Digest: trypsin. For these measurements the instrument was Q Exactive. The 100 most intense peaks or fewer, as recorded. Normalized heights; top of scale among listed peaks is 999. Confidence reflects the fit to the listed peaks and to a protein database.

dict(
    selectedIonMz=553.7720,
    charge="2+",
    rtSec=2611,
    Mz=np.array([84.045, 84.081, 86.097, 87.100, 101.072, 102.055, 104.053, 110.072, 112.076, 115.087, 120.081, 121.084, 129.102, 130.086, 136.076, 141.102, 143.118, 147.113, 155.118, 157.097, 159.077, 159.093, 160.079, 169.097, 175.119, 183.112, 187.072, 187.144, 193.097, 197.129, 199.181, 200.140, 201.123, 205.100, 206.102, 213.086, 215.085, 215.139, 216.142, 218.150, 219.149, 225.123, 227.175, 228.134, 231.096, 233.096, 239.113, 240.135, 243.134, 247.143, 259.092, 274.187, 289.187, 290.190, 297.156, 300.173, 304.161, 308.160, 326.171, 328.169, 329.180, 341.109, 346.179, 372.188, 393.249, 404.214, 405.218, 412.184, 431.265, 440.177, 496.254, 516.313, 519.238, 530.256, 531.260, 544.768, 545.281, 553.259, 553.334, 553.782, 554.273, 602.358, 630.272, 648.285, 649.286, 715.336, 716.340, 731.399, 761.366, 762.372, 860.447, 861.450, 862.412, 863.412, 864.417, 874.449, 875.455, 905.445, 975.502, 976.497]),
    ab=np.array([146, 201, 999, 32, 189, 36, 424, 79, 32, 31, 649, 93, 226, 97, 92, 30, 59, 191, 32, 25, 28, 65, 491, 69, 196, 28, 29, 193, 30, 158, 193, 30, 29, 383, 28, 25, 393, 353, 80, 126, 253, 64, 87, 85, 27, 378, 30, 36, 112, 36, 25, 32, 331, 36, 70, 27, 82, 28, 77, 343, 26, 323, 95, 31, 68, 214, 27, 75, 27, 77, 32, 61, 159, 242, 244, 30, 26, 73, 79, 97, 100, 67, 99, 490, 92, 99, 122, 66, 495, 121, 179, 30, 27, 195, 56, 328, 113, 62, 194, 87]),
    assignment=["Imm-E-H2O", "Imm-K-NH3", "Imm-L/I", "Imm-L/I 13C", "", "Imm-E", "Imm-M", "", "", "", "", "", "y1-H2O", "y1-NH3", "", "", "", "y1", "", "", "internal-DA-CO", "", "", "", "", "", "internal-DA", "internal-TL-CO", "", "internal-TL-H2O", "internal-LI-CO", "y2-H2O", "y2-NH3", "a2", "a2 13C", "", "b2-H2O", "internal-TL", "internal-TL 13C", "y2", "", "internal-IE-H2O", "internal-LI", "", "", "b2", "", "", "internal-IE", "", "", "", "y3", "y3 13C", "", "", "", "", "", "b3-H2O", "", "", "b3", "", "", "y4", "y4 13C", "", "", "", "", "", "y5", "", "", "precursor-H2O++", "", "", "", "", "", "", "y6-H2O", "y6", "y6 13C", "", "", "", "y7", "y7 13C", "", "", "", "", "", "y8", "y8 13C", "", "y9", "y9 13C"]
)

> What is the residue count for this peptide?
Length: 10 residues.

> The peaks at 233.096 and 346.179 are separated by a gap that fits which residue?
gap=113.083; residue=leucine or isoleucine (L/I); residue mass=113.084

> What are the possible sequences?
MTLIEDDAAK
Est. probability: 99%

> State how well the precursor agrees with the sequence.
That is an error of -2.8 ppm, since the calculated m/z is 553.7735.